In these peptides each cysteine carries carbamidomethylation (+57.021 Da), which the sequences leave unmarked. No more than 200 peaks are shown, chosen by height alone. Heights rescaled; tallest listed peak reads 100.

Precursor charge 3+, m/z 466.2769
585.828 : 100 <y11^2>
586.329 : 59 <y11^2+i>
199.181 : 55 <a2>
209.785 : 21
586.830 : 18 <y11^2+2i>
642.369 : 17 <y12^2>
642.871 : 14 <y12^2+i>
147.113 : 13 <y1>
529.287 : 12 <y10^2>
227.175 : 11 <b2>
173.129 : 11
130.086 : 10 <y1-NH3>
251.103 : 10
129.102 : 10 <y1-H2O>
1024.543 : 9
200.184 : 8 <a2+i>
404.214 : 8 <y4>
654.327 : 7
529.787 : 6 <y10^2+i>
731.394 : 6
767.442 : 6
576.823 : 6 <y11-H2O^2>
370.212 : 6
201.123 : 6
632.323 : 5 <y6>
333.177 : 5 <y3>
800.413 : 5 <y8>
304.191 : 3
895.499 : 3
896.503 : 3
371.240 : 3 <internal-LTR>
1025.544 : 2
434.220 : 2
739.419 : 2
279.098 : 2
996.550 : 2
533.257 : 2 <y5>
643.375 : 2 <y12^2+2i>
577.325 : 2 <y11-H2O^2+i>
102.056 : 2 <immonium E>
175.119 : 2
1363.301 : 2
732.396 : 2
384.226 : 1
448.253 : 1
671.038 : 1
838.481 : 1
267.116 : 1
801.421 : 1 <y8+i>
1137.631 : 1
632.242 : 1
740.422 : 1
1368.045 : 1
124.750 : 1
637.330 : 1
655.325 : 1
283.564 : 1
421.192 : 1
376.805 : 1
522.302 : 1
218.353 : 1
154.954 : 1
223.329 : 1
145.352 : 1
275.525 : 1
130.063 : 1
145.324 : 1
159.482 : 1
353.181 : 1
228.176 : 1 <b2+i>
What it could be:
1. LILTRPAVEAGEK (prob. 99%)
PTMs: none | Explained intensity: 73% | Bonds covered: 9 of 12 | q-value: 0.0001 | From protein: PhoH-like protein (slr2047, P73090) | Protein's organism: Synechocystis sp. | Precursor neutral mass: 1395.809 Da | Order taken from the database: T4-R5, P6-A7, G11-E12

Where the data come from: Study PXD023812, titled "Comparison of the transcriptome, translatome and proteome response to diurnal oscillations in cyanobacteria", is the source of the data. organism=Synechocystis sp. PCC 6803 substr. GT-I. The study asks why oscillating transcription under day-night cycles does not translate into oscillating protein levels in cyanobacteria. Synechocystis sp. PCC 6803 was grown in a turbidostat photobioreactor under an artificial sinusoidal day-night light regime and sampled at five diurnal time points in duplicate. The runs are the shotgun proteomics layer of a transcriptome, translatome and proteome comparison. Conditions of this sample: strain: PCC 6803 substrain GT-I; material: cells; medium: BG-11; setting: turbidostat photobioreactor, artificial day-night light regime, 7% CO2. Digest: trypsin. Acquisition: HCD on Q Exactive HF.